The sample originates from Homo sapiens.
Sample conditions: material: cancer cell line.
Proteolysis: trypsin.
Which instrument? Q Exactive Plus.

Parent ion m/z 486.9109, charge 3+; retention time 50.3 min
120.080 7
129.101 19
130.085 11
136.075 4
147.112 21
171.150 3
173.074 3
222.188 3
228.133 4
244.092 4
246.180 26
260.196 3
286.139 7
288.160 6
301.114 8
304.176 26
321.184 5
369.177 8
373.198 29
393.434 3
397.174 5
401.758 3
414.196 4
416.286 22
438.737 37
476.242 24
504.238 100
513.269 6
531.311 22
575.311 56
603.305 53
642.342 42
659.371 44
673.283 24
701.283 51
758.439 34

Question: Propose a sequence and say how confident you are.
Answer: RFS[Phospho]MVVQDGIVK (firm)

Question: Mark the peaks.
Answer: 120.080 = Imm-F, 129.101 = y1-H2O, 130.085 = y1-NH3, 147.112 = y1, 228.133 = VQ internal, 244.092 = QD internal, 246.180 = y2, 286.139 = DGI internal, 301.114 = QDG internal, 304.176 = b2, 321.184 = y6-H2O(2+), 373.198 = b3-H3PO4, 414.196 = QDGI internal, 416.286 = y4, 504.238 = b4-H3PO4, 531.311 = y5, 603.305 = b5-H3PO4, 642.342 = y6-NH3, 659.371 = y6, 673.283 = a5, 701.283 = b5, 758.439 = y7

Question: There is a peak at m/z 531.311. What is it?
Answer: The identity of the m/z 531.311 peak is y5: the last 5 residues (DGIVK), charge 1+.